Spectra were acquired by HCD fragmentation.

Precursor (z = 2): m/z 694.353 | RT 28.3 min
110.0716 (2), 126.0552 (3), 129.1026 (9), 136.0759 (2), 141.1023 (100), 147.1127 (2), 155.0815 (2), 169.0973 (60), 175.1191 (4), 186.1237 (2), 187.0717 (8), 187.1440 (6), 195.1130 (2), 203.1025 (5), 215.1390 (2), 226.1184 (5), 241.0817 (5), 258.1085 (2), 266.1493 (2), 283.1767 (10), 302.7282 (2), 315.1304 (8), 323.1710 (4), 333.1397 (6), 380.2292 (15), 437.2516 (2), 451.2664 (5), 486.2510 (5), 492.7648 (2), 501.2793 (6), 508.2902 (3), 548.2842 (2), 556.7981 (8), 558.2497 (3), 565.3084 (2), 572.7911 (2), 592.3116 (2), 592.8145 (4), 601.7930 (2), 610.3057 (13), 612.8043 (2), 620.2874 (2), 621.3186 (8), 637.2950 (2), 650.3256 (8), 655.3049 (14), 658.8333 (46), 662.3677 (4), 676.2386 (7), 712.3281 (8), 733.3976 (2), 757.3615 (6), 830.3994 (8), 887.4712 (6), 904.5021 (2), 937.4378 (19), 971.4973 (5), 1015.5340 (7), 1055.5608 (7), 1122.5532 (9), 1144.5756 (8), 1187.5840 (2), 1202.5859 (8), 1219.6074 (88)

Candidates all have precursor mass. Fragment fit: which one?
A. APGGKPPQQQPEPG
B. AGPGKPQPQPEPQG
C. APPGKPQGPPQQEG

C, sequence APPGKPQGPPQQEG.

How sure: near certain, 99%
Peak annotations: {"a2": 141.10, "internal-PG": 155.08, "b2": 169.10, "internal-GK": 186.12, "y2-H2O": 187.07, "internal-PP": 195.11, "internal-PQ": 226.12, "internal-QE": 258.11, "b3": 266.15, "internal-PGK": 283.18, "y3-H2O": 315.13, "b4": 323.17, "y3": 333.14, "internal-PPGK": 380.23, "b5": 451.27, "internal-PGKPQ": 508.29, "y5": 558.25, "internal-PGKPQG": 565.31, "b12++": 592.31, "y12-NH3++": 601.79, "y12++": 610.31, "y6-H2O": 637.30, "y13-NH3++": 650.33, "y6": 655.30, "y13++": 658.83, "y7": 712.33, "b8": 733.40, "y9": 937.44, "b11": 1055.56, "y11": 1122.55, "y12-NH3": 1202.59, "y12": 1219.61}